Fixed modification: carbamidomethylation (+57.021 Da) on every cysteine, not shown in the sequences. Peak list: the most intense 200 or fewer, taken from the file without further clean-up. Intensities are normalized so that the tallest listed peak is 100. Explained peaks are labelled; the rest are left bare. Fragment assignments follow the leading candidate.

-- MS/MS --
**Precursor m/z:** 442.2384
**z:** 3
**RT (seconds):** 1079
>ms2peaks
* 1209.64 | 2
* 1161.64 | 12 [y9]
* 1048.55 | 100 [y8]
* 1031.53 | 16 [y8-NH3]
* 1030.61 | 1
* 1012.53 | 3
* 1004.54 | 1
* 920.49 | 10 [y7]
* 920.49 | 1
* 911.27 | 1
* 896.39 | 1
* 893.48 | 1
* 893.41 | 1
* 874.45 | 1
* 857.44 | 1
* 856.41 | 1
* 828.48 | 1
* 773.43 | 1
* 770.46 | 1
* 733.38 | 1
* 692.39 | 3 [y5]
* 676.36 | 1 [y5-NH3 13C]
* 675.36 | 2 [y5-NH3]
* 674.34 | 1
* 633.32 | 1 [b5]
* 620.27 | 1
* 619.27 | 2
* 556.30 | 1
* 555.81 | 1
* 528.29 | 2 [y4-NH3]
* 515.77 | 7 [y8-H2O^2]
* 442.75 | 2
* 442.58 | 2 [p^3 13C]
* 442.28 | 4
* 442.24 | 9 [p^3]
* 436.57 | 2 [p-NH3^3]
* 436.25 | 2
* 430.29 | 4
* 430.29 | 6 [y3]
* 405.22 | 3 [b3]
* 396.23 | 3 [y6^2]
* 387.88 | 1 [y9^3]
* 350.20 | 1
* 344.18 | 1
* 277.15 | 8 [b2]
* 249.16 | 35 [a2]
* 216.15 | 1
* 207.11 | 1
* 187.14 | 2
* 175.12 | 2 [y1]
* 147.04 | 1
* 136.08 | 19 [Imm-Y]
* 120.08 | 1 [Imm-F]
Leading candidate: YIQEVFDVRR
Est. probability: 0.99
Alternatives: -
Molecular formula: C60H93N17O17
Intensity explained: 85%
Bonds covered: 7 of 9
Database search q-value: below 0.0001
Order not fixed by the main ion series: F6-D7, V8-R9

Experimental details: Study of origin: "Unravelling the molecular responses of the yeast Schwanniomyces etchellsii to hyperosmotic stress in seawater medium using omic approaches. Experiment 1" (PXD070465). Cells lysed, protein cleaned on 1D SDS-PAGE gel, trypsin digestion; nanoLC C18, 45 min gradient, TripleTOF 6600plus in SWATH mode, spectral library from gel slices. The sample: organism: Schwanniomyces etchellsii; strain: CECT 11406; material: yeast cells. The protease here was trypsin. MS used: TripleTOF 6600+.